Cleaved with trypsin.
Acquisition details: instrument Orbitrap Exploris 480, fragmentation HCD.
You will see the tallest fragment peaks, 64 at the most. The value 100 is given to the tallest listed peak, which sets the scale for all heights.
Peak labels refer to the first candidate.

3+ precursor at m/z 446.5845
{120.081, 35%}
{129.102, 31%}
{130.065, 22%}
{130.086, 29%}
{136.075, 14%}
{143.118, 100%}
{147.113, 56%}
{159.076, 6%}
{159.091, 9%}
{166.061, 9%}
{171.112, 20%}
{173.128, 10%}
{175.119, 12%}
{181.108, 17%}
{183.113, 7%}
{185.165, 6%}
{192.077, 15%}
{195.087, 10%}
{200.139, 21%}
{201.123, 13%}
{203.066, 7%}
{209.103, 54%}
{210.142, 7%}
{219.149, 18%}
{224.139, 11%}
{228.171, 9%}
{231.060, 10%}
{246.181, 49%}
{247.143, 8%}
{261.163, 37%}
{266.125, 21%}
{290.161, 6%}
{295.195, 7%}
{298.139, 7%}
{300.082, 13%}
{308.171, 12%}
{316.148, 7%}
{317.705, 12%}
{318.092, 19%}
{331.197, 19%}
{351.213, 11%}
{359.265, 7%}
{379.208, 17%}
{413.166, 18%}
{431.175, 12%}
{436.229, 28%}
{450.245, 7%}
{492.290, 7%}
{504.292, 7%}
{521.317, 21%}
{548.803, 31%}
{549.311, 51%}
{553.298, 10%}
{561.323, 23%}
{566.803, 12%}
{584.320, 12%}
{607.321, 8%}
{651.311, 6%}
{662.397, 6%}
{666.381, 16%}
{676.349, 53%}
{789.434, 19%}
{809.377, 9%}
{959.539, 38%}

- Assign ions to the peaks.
  147.113  y1
246.181  y2
359.265  y3
561.323  y5
676.349  y6
789.434  y7
959.539  y9
548.803  y10^2+
584.320  y11^2+
171.112  b2
379.208  b4
436.229  b5
549.311  b6
662.397  b7
129.102  y1-18
130.086  y1-17
228.171  y2-18
224.139  b3-18
143.118  a2
351.213  a4
521.317  a6
173.128  int SI-28
181.108  int AH-28
183.113  int SI-18
195.087  int HG
201.123  int SI
203.066  int DS
209.103  int AH
231.060  int DD
266.125  int AHG
298.139  int DSI-18
300.082  int DDS-18
308.171  int VAH
316.148  int DSI
318.092  int DDS
431.175  int LDDS

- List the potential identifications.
  1. AVAHGLLDDSIVK [99%]